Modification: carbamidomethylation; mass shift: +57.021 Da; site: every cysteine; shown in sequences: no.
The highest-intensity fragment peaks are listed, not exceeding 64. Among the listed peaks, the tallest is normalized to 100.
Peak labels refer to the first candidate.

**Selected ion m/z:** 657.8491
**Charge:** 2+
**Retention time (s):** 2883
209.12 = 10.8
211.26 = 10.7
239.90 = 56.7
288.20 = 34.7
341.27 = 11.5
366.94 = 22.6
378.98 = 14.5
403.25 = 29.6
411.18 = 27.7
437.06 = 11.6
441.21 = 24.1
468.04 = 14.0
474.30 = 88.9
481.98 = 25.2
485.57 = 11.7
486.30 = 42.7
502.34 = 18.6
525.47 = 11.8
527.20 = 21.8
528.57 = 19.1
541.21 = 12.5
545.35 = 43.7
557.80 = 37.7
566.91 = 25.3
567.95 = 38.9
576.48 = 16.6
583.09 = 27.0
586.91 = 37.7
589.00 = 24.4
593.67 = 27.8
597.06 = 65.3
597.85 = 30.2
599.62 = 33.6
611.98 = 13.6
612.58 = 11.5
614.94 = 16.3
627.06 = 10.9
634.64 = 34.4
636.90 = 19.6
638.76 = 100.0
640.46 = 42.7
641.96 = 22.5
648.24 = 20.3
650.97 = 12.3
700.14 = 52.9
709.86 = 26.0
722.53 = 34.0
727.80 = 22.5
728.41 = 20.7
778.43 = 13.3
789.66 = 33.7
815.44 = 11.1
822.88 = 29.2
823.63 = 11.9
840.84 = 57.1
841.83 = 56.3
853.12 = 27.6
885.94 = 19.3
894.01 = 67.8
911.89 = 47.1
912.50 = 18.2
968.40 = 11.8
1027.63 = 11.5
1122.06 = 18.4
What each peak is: y2 (288.20) | y3 (403.25) | y4 (474.30) | y7 (815.44) | y10++ (557.80) | y11++ (593.67) | b7 (728.41) | b9 (912.50) | b10 (1027.63) | b4-H2O (411.18)
Candidate sequences:
- EAEVADLLADLR: high, 99%
Theoretical neutral mass: 1313.6827 Da; Mass error: +0.7 ppm; Intensity explained: 17%; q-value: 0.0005; Protein: pyridoxal kinase (C8U37_11450, A0A2T5IHK4); Protein positions: 163-174; Taxon: Trichococcus patagoniensis; Neutral mass: 1313.684 Da

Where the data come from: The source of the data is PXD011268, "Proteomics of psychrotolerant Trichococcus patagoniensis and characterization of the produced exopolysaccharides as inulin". Organism(s): Trichococcus patagoniensis. Recorded for this sample: strain: DSM 18806T; material: cells; treatment: growth at 30 °C; extract: French press lysate, in-gel tryptic digest; fraction: gel slice c. The proteins were cleaved with trypsin. MS/MS on LTQ Orbitrap, fragmentation by CID. Low-resolution MS/MS; allow 0.5 m/z on fragment masses.